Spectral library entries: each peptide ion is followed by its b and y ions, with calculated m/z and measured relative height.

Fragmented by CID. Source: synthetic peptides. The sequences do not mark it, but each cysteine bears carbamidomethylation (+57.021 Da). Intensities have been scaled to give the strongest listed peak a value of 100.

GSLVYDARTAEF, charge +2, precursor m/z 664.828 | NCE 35
258.145 11 b3
295.129 15 y2
357.213 28 b4
366.166 3 y3
405.193 2 y7++
467.214 16 y4
482.248 12 b9++
486.725 3 y8++
517.767 21 b10++
520.277 18 b5
536.259 8 y9++
582.288 100 b11++
592.801 16 y10++
623.315 19 y5
635.304 17 b6
636.317 7 y11++
694.352 14 y6
706.341 11 b7
809.379 35 y7
862.442 30 b8
963.489 10 b9
972.442 89 y8
1034.526 66 b10
1071.510 13 y9
1163.569 23 b11

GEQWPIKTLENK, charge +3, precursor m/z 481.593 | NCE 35
187.071 10 b2
261.156 3 y2
315.130 5 b3
366.716 5 y6++
390.198 4 y3
420.224 10 b7++
470.748 7 b8++
471.785 20 y8++
501.209 4 b4
503.282 2 y4
527.290 2 b9++
564.824 27 y9++
598.262 2 b5
604.330 4 y5
628.854 100 y10++
711.346 2 b6

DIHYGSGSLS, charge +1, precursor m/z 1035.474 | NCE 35
366.177 16 b3
450.219 4 y5
507.241 3 y6
529.241 24 b4
586.262 13 b5
670.304 25 y7
673.294 16 b6
730.315 18 b7
807.363 51 y8
817.348 35 b8
920.447 35 y9
930.432 100 b9